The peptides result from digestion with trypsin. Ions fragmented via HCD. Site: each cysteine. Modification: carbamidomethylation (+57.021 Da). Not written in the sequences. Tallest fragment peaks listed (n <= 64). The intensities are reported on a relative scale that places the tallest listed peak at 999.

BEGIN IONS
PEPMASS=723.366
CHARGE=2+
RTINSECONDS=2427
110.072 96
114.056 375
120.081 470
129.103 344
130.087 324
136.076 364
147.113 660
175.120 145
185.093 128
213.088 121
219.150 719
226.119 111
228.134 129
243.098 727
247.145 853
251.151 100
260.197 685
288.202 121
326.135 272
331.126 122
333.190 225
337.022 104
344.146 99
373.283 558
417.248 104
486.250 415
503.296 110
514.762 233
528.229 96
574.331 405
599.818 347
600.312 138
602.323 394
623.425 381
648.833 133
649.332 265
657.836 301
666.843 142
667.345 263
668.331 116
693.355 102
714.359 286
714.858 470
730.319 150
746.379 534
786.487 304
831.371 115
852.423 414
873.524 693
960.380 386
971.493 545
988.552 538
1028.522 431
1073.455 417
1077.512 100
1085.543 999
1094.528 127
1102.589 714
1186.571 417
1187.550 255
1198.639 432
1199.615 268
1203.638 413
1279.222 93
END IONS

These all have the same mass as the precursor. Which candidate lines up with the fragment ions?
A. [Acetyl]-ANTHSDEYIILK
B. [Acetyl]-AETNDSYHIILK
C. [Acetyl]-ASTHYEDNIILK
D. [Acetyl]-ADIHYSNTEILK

Candidate B.

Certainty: 0.99
Peak annotations: 110.072 imm. H, 114.056 b(1), 129.103 y(1)-H2O, 130.087 y(1)-NH3, 136.076 imm. Y, 147.113 y(1), 243.098 b(2), 251.151 internal HI, 260.197 y(2), 326.135 b(3)-H2O, 331.126 internal TND, 344.146 b(3), 373.283 y(3), 528.229 b(9)-H2O^2, 602.323 y(10)^2, 623.425 y(5), 657.836 y(11)-H2O^2, 666.843 y(11)^2, 714.359 parent-H2O^2, 714.858 parent-NH3^2, 786.487 y(6), 873.524 y(7), 960.380 b(8), 988.552 y(8), 1073.455 b(9), 1102.589 y(9), 1203.638 y(10)